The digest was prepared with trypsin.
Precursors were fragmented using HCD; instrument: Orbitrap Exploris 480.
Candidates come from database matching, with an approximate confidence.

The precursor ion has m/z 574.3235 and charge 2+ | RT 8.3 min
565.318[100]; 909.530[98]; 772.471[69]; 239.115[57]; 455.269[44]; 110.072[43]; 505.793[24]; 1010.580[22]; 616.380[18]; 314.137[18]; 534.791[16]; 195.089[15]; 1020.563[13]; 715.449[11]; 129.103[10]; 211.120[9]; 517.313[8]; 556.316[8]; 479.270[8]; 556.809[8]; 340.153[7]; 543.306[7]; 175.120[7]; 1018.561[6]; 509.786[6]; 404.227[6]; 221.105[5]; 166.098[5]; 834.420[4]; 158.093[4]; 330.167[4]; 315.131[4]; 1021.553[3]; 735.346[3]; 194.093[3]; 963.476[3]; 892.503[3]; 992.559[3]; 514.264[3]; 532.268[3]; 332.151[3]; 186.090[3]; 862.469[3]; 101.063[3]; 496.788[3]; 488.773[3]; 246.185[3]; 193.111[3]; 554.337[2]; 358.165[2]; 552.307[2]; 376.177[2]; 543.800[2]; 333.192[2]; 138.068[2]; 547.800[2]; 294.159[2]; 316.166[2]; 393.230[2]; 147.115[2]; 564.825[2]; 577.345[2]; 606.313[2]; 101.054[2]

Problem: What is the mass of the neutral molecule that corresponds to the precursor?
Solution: 1146.632 Da, from (m/z − 1.00728) × 2.

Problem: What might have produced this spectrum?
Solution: HTHGVVLAGTR (almost certain)

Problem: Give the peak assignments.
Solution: 565.32 = precursor-18(2+) | 909.53 = y9 | 772.47 = y8 | 239.12 = b2 | 455.27 = y9(2+) | 110.07 = H immonium | 505.79 = y10(2+) | 1010.58 = y10 | 616.38 = y6 | 195.09 = int HG | 715.45 = y7 | 211.12 = a2 | 517.31 = y5 | 175.12 = y1 | 404.23 = y4 | 221.11 = b2-18 | 158.09 = y1-17 | 892.50 = y9-17 | 992.56 = y10-18 | 532.27 = b5 | 496.79 = y10-18(2+) | 358.17 = b3-18 | 376.18 = b3 | 333.19 = y3 | 294.16 = int HGV

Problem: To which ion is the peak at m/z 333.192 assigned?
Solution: For m/z 333.192, the assignment is y3: the last 3 residues (GTR), charge 1+.